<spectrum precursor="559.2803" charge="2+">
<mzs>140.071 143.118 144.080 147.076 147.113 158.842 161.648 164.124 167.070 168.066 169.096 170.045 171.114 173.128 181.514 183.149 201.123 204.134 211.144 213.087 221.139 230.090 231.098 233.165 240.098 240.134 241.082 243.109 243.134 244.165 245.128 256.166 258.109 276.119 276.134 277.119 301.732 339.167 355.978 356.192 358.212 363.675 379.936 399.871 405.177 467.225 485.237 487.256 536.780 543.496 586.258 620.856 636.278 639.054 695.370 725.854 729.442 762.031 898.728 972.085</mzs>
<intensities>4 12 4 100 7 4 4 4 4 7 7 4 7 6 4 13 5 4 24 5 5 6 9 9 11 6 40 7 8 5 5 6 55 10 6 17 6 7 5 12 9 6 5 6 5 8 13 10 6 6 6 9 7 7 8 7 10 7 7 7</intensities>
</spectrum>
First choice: QNLEPLFEQ
Estimated confidence: 99%
Alternatives: n/a
Modifications: none | Elemental formula: C50H76N12O17 | Theoretical neutral mass: 1116.5451 Da | Backbone bonds with an ion: 6 of 8 | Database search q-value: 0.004 | Order taken from the database: Q1-N2, P5-L6
Ions assigned:
y1 +Q: 147.08
y2 +E: 276.12
b2 +QN: 243.11
b3 +L: 356.19
b4 +E: 485.24
b6 +PL: 695.37
y2-H2O: 258.11
y3-H2O: 405.18
b3-NH3: 339.17
b4-H2O: 467.23
int PLF: 358.21
int EPLF: 487.26

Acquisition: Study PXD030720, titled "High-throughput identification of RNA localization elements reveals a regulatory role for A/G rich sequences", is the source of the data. The sample was sourced from Mus musculus. Sample conditions: material: RNA pull-down eluate from differentiated neuronal cell lysate; extract: desthiobiotinylated RNA affinity purification. The proteins had been digested by trypsin. The instrument used was Q Exactive HF. These are deconvoluted peaks, so an ion of higher charge, the precursor included, can appear at its 1+ m/z.